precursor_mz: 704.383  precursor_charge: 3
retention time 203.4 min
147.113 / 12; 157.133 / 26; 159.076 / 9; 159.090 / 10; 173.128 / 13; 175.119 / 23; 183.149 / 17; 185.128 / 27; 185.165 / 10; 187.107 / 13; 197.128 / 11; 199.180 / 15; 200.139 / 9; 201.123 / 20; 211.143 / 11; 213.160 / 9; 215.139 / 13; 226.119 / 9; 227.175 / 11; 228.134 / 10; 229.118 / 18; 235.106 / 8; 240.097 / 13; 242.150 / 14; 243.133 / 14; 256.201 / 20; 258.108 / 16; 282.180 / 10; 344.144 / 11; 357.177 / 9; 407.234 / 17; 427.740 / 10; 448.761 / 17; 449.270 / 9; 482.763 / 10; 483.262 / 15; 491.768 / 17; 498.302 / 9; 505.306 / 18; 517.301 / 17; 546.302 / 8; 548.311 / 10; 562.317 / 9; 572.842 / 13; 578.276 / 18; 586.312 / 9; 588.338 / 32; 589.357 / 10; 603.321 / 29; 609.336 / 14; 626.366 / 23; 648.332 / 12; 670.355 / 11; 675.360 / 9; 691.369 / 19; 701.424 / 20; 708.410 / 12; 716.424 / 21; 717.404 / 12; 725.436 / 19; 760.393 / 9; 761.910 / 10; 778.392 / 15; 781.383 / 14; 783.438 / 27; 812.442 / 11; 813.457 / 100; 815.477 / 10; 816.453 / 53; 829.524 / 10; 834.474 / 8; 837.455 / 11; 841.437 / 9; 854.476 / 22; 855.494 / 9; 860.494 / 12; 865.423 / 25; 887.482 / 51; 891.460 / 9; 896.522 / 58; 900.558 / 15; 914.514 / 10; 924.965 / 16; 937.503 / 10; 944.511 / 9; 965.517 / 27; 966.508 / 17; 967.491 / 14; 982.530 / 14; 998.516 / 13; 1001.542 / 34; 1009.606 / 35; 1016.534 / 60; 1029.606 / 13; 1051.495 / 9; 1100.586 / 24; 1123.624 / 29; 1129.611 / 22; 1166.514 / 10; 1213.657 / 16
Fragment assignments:
* 147.11 = y1
* 517.30 = y4
* 588.34 = y5
* 701.42 = y6
* 816.45 = y7
* 887.48 = y8
* 1016.53 = y9
* 1129.61 = y10
* 498.30 = b4
* 626.37 = b5
* 725.44 = b6
* 854.48 = b7
* 427.74 = b7++
* 982.53 = b8
* 491.77 = b8++
* 548.31 = b9++
* 998.52 = y9-H2O
* 609.34 = b5-NH3
* 708.41 = b6-NH3
* 837.46 = b7-NH3
* 965.52 = b8-NH3
* 482.76 = b8-H2O++
* 483.26 = b8-NH3++
* 357.18 = int QVE
Proposed peptide: [+57.0215]-QKLAQVEQLEADLAEQLK [outside chance, 35%]; QK[+57.0215]LAQVEQLEADLAEQLK [outside chance, 30%]
The peaks do not settle the modification site.
Observed mass: 2110.127 Da

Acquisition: Sample conditions: organism: Synechococcus; treatment: cyanophage infection. The enzyme used for digestion was trypsin. Acquisition: HCD on Q Exactive.